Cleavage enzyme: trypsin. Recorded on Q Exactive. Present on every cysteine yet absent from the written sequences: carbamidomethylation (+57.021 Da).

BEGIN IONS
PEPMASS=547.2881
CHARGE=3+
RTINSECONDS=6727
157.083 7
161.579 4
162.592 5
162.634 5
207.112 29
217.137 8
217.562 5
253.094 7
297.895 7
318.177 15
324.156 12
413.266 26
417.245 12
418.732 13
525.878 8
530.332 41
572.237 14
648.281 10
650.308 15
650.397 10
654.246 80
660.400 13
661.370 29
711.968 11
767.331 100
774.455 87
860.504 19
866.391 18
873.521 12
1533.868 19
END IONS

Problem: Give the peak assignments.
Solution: 318.18 y3, 417.25 y4, 530.33 y5, 661.37 y6, 774.46 y7, 873.52 y8, 253.09 b2, 654.25 b6, 767.33 b7, 866.39 b8

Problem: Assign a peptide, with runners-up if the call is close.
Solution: {"DHADTNIVIMLVGNK": "99%"}